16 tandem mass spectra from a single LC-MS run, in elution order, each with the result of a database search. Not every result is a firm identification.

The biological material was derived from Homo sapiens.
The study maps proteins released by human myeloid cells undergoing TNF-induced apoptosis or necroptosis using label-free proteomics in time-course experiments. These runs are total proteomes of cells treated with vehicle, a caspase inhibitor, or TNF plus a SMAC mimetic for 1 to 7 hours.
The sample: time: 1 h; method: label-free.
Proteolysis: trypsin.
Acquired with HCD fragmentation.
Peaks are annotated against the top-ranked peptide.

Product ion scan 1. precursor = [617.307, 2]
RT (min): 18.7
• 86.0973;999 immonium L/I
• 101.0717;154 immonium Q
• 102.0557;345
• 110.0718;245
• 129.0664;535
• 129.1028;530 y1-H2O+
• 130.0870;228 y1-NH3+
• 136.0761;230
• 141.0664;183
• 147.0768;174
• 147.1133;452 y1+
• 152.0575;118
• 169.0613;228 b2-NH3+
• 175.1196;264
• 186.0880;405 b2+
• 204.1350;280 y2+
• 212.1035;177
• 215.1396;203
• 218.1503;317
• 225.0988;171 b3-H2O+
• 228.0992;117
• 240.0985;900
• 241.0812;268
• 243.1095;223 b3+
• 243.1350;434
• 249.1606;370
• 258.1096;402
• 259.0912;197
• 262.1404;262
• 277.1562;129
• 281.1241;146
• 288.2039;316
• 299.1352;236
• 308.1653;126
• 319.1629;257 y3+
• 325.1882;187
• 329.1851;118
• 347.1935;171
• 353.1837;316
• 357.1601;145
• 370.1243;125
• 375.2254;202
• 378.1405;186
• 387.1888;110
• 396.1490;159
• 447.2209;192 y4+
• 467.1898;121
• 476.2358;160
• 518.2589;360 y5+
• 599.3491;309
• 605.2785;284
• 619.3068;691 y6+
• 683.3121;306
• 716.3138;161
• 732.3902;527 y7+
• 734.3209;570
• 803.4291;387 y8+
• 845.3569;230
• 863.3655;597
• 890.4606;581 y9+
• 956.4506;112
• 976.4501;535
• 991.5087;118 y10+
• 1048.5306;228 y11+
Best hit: ANGTSALTAQN(+0.98)GK
Certainty: high, 98%

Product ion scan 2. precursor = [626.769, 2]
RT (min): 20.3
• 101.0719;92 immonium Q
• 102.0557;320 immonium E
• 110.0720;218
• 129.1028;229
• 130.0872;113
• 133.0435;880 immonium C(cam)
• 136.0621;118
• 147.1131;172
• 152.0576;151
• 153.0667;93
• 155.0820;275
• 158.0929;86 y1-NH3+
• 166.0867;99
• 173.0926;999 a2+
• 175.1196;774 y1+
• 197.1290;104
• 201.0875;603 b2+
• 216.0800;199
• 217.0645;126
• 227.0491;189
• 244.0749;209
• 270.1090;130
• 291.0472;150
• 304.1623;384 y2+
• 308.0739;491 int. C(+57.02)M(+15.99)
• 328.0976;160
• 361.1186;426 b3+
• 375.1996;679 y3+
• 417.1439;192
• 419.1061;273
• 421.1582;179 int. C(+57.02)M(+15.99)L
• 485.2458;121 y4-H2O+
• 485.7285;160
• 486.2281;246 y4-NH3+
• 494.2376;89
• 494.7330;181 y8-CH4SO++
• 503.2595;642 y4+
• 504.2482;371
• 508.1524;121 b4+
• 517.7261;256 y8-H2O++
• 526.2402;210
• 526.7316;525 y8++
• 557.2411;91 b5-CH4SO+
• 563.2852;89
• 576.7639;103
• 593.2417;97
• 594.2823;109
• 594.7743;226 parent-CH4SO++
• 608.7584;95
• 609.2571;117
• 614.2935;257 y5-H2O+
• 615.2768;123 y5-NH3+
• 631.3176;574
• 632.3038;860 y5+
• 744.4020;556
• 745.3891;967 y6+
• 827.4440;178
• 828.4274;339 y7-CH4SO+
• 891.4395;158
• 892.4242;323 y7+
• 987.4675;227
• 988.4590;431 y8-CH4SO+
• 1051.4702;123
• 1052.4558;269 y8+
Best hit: AEC(+57.02)M(+15.99)LQ(+0.98)QAER
Certainty: medium, 65%
Lower-ranked matches: AEC(+57.02)M(+15.99)LQQ(+0.98)AER, very low, 30%
The doubt is over which residue is modified.

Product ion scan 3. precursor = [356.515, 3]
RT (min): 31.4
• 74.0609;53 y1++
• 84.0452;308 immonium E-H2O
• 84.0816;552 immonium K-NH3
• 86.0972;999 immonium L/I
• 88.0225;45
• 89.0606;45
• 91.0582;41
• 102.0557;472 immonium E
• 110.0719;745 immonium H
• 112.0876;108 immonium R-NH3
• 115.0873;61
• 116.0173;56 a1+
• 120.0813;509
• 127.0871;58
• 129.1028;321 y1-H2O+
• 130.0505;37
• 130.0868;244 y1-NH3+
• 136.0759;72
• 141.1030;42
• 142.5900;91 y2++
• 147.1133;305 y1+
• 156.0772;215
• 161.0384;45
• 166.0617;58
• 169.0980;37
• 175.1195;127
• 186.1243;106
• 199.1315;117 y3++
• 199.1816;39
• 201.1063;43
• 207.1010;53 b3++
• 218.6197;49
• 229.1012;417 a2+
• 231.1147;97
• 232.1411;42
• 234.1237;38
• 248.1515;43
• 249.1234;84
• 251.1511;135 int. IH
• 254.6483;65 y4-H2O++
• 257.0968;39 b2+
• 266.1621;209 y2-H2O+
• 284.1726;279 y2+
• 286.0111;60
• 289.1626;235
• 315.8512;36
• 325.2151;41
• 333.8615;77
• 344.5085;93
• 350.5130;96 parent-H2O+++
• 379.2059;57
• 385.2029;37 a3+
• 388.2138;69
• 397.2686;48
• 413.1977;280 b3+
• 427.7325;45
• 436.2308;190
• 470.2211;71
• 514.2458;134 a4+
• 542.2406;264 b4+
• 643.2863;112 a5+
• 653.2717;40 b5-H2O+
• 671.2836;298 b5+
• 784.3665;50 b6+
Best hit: C(+39.99)LREEIHK
Certainty: medium, 75%

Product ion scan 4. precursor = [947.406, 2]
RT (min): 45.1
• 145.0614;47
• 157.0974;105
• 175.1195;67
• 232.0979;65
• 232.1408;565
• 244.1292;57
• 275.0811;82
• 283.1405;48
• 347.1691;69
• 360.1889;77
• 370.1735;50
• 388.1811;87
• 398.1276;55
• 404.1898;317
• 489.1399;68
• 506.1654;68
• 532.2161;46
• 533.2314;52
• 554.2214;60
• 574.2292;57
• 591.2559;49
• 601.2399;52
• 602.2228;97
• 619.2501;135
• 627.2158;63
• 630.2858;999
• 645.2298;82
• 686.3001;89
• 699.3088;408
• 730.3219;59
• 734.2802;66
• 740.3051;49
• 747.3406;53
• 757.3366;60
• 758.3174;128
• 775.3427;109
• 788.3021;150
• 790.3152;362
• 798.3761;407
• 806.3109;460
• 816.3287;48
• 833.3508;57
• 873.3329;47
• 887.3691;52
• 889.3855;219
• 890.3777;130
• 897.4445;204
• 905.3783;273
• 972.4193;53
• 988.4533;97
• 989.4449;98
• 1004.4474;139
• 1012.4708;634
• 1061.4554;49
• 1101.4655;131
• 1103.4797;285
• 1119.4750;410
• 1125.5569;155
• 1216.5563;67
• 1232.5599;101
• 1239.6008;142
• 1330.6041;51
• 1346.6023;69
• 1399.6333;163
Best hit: unidentified

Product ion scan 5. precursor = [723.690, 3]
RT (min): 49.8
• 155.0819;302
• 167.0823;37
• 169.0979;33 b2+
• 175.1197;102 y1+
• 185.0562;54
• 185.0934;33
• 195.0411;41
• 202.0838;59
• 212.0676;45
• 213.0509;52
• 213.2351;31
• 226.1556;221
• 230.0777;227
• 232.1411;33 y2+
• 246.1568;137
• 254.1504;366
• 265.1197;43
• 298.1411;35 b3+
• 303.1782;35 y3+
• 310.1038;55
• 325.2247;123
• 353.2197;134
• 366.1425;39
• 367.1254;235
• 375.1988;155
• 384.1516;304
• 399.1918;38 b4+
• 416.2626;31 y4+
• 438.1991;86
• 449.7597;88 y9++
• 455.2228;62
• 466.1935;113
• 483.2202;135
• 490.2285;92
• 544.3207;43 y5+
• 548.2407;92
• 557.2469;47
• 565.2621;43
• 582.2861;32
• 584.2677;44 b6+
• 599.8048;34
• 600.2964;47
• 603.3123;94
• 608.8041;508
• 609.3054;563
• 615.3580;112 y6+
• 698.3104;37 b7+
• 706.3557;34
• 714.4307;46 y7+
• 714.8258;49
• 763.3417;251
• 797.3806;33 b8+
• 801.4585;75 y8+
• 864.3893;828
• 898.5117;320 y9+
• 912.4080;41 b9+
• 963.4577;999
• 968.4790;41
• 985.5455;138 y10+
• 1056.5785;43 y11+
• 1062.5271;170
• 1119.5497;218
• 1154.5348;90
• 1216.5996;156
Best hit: PAETNANVDNSASPSVAQLAGR
Certainty: high, 99%

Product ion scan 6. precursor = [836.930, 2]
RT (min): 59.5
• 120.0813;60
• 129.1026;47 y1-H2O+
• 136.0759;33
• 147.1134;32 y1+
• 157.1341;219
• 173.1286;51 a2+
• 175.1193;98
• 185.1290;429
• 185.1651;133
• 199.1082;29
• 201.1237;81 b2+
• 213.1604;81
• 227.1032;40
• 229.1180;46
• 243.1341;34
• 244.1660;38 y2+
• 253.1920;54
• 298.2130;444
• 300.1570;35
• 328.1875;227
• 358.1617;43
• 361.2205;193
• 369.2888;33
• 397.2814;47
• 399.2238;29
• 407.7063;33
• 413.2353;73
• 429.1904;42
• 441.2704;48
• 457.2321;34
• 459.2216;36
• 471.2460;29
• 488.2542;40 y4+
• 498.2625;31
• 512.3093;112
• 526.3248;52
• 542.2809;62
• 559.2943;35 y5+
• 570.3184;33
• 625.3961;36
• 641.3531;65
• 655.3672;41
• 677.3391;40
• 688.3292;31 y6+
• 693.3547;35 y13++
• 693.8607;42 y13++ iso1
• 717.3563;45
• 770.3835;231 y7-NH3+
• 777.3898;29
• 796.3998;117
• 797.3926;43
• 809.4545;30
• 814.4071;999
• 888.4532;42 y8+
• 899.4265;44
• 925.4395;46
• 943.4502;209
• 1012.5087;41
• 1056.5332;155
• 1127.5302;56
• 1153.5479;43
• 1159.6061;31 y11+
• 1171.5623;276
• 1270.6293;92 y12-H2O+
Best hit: SLSPEGTLTVEAPM(+15.99)PK
Certainty: fairly high, 85%

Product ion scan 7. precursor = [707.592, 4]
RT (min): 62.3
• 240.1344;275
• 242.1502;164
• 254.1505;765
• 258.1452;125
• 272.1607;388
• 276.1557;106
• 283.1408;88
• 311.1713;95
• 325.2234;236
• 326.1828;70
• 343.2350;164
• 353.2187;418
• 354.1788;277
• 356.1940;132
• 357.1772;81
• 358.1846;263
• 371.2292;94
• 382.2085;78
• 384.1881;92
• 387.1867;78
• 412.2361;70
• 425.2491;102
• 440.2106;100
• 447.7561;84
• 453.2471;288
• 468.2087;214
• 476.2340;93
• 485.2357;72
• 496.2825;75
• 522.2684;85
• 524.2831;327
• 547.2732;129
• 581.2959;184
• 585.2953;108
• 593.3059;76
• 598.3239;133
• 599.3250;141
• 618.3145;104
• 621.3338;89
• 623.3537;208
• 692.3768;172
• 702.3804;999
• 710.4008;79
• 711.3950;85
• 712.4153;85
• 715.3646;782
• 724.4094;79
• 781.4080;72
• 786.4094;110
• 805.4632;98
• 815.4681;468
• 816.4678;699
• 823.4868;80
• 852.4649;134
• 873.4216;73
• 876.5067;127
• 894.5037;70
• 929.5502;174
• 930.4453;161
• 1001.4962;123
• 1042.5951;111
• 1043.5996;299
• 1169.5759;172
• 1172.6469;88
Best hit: unassigned

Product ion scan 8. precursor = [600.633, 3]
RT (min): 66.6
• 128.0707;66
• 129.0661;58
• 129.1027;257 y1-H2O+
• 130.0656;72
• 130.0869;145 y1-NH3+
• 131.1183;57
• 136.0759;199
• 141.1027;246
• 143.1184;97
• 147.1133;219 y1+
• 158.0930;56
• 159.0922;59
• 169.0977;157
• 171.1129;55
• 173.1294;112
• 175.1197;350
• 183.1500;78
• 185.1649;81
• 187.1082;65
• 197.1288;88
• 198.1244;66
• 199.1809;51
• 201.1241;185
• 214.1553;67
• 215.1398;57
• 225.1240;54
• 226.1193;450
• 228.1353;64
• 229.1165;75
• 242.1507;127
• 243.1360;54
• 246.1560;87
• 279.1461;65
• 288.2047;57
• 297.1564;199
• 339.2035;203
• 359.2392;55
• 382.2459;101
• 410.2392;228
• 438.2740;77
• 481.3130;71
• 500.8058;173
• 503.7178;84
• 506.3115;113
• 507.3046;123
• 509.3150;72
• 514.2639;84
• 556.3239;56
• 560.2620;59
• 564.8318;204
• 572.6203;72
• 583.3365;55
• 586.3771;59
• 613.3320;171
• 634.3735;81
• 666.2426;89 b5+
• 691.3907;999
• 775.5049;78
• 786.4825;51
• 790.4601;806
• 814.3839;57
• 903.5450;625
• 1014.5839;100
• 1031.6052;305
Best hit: VREEVPLELVEAHVK, carrying an iron(III) ion in place of three protons (+52.911 Da) at an undetermined site
Certainty: low, 40%

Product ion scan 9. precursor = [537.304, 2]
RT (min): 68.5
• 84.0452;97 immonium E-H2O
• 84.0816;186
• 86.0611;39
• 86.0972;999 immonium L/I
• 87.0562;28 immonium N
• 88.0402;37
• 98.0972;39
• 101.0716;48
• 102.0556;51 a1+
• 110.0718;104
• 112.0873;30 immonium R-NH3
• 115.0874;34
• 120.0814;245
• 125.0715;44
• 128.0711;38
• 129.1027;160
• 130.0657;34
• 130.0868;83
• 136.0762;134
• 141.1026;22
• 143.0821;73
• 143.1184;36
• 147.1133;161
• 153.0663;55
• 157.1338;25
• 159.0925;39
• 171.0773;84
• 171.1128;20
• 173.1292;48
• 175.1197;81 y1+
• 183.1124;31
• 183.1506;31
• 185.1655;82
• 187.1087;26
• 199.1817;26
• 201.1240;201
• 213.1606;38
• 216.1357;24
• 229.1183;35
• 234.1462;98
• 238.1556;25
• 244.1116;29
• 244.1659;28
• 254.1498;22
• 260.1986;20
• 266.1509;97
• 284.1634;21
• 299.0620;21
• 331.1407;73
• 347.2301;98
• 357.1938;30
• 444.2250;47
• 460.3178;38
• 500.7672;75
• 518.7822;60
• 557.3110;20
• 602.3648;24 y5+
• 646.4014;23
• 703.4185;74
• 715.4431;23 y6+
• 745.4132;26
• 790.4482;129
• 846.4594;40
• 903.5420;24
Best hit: EEVLNLLSR isolated at M+1
Certainty: very low, 20%
Lower-ranked matches: VSPPPAPSPPK, very low, 10%
More than one sequence is compatible with the scan.

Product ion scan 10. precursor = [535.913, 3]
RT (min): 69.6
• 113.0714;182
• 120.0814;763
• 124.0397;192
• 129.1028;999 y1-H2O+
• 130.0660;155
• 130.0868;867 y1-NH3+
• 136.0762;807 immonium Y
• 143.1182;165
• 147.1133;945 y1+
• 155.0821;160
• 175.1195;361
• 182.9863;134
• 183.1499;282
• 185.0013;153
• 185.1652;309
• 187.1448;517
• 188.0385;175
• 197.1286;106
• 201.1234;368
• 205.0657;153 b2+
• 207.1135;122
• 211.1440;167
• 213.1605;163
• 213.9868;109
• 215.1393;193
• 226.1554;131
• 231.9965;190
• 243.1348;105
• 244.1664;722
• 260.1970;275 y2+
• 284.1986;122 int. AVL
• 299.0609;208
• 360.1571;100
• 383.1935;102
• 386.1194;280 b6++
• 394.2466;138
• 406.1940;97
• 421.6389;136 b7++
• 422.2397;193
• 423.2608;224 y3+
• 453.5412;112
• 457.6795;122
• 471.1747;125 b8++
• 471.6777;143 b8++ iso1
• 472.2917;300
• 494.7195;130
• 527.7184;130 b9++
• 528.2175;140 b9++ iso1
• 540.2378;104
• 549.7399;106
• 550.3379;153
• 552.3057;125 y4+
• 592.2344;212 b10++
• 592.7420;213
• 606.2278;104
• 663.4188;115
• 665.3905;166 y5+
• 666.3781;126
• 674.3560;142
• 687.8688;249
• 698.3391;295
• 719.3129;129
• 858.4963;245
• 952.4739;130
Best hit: GM(+15.99)LREDAVLEYLK and an iron(III) ion in place of three protons (+52.911 Da), position not fixed by the fragments
Certainty: fairly high, 90%

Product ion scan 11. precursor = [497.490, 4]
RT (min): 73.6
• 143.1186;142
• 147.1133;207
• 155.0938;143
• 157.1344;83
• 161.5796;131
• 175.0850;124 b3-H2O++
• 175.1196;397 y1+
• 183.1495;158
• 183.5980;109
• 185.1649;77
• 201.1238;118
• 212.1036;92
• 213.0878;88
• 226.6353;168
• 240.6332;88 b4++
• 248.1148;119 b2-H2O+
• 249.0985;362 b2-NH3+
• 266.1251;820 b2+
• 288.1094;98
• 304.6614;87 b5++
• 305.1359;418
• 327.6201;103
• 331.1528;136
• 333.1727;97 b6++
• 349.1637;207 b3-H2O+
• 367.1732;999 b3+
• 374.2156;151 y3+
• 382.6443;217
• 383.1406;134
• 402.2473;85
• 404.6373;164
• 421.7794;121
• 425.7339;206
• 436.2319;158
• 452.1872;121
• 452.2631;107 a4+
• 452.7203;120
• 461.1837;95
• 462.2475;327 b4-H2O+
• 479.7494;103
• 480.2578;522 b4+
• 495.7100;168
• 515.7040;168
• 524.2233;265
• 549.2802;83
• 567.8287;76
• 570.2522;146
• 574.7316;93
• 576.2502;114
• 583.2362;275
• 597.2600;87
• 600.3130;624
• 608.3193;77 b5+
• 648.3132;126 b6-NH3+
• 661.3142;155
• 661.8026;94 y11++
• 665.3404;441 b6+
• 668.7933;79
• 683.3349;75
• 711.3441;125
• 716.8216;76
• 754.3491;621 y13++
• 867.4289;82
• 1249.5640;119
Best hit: HQTLQGLAFPLQPEAQR and an iron(III) ion in place of three protons (+52.911 Da), position not fixed by the fragments
Certainty: low, 40%

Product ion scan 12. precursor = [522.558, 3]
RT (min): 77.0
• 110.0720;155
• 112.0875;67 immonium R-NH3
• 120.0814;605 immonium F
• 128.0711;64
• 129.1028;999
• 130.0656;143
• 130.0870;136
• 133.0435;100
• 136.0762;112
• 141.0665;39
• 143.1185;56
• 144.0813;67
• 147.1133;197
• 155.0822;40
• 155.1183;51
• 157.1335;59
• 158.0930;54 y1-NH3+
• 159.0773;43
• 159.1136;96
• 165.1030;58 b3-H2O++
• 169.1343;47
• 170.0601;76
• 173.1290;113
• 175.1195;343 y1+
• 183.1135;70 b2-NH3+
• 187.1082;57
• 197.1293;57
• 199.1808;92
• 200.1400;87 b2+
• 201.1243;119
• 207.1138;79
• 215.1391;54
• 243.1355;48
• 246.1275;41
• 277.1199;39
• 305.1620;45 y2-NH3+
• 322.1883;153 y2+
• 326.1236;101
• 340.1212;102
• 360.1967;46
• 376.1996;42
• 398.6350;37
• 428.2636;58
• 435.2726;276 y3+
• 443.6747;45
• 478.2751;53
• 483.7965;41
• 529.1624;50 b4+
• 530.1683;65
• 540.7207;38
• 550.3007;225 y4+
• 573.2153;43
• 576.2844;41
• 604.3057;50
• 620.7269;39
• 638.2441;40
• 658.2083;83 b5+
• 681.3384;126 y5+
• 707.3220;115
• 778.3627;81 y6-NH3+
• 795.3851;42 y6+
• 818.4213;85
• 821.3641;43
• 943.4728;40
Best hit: AKFEELNMDLFR, carrying an iron(III) ion in place of three protons (+52.911 Da) at an undetermined site
Certainty: fairly high, 90%

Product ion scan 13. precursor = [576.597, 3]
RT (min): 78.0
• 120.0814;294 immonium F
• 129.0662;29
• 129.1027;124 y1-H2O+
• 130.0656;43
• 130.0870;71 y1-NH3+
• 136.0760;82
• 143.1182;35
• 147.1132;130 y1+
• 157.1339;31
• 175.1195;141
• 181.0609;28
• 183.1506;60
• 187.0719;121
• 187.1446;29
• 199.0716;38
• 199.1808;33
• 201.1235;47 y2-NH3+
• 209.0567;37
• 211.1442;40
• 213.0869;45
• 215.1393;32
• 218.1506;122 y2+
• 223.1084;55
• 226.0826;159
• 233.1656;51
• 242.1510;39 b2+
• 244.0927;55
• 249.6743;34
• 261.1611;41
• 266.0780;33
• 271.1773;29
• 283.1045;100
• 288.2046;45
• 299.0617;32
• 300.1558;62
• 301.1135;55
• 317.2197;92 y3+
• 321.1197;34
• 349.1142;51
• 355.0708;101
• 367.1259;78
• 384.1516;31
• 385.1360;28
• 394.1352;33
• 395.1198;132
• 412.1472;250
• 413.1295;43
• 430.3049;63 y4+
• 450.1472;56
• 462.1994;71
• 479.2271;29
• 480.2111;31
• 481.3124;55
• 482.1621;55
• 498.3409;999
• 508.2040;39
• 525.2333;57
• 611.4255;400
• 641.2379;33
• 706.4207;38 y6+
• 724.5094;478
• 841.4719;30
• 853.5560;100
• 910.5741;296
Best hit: LQLDSPEDAEFIVAK, carrying an iron(III) ion in place of three protons (+52.911 Da) at an undetermined site
Certainty: low, 40%

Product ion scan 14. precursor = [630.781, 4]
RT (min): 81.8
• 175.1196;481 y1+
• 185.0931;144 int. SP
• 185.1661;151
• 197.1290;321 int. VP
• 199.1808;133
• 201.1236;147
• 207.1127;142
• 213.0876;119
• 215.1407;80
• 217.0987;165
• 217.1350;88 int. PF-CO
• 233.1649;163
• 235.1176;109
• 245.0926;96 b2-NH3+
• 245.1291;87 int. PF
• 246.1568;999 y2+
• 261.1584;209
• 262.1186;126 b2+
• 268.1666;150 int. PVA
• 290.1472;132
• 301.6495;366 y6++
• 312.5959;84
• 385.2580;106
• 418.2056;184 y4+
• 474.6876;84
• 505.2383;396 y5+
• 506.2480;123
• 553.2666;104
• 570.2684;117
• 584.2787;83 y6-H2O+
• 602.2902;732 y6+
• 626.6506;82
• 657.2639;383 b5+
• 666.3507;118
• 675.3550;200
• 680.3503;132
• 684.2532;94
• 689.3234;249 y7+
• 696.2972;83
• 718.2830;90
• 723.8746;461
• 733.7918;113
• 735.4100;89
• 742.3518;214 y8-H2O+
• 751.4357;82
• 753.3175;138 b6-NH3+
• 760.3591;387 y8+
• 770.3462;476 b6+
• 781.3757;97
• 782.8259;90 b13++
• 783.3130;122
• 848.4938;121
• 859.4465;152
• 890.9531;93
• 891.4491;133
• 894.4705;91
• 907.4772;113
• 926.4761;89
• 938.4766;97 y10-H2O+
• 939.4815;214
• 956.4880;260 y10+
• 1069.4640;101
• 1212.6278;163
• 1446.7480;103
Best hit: FNEEHIPDSPFVVPVASPSGDAR plus an iron(III) ion in place of three protons (+52.911 Da), site not determined
Certainty: fairly high, 90%

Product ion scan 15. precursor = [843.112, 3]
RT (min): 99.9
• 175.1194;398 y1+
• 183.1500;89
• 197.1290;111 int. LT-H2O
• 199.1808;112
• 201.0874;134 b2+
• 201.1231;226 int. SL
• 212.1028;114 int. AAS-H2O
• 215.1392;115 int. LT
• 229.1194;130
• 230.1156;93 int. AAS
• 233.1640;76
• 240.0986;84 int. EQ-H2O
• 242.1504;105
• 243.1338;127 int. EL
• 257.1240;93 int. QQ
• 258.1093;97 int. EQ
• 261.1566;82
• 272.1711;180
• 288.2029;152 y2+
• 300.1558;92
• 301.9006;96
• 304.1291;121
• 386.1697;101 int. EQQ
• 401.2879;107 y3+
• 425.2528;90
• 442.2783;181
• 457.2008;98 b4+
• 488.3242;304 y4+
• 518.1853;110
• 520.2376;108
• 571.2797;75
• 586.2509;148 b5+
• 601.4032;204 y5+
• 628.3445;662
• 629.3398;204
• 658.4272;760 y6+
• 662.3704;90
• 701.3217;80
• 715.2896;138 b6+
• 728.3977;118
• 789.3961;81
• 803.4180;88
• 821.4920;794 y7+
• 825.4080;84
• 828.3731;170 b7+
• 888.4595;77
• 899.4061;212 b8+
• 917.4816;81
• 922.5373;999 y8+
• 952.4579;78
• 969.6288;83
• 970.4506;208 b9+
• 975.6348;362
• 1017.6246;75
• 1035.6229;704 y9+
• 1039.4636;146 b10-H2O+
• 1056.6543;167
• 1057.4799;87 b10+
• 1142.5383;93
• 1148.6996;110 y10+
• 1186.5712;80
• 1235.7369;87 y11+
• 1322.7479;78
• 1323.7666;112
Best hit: AEQQEELAASFSSLLTYGLSLIR isolated at M+1
Certainty: high, 99%

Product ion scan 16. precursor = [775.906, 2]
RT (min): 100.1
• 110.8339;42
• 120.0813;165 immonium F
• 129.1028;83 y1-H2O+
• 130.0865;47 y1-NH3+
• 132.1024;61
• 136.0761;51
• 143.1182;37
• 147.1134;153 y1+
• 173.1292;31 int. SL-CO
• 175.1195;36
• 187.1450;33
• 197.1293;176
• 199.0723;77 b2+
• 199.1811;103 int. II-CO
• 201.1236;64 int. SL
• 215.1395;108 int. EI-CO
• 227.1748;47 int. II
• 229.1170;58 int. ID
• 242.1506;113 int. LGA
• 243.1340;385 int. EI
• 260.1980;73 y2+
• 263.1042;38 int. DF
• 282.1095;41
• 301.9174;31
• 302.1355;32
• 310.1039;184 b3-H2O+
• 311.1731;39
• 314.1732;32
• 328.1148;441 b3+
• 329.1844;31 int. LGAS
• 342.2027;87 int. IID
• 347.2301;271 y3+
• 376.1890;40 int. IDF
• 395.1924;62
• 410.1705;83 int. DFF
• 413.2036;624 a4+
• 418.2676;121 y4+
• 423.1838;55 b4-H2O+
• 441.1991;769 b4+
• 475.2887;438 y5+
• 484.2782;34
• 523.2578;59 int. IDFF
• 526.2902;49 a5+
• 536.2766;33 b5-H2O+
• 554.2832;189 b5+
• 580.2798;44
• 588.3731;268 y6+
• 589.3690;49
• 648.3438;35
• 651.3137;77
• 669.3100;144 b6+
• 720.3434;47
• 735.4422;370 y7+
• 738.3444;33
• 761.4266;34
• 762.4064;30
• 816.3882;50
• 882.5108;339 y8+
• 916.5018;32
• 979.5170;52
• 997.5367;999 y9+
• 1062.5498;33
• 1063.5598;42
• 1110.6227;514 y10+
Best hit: ES(-18.01)EIIDFFLGASLK
Certainty: very low, 35%
Lower-ranked matches: ESE(-18.01)IIDFFLGASLK, very low, 30%; E(-18.01)SEIIDFFLGASLK, very low, 25%
The doubt is over which residue is modified.